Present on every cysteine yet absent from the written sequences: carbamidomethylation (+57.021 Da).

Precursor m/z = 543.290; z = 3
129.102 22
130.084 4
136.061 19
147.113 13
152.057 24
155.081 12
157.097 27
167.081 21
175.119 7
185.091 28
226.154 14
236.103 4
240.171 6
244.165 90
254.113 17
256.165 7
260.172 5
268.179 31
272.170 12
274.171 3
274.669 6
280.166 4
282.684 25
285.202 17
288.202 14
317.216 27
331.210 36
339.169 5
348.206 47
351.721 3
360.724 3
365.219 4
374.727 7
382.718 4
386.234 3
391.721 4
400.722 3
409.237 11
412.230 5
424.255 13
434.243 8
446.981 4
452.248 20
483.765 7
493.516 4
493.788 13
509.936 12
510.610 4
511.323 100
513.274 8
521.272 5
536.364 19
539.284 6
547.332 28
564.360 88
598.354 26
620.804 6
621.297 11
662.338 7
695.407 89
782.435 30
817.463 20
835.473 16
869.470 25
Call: KRPS(ph)LPSSPSPGLPK [0.99]
Formula: C69H119N20O23P
Monoisotopic mass: 1626.8495 Da
Explained intensity: 70%
Bond coverage: 9 of 14
Species: Homo sapiens
Observed mass: 1626.848 Da
What each peak is: 129.102 -> y1-H2O | 147.113 -> y1 | 155.081 -> int(PG) | 157.097 -> int(PS-CO) | 167.081 -> int(PS-H2O) | 185.091 -> int(PS) | 226.154 -> y2-H2O | 244.165 -> y2 | 256.165 -> y5++ | 268.179 -> b2-NH3 | 282.684 -> b5-H3PO4++ | 285.202 -> b2 | 331.210 -> b6-H3PO4++ | 348.206 -> y7++ | 365.219 -> int(PGLP) | 374.727 -> b7-H3PO4++ | 382.718 -> y8-H2O++ | 391.721 -> y8++ | 452.248 -> int(PSPGL) | 483.765 -> y10++ | 511.323 -> y5 | 564.360 -> b5-H3PO4 | 598.354 -> y6 | 662.338 -> b5 | 695.407 -> y7 | 782.435 -> y8 | 835.473 -> b8-H3PO4 | 869.470 -> y9

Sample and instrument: The biological source of the sample is Homo sapiens. Recorded for this sample: material: cancer cell line. The protease used was trypsin. The peptides were measured on Q Exactive Plus.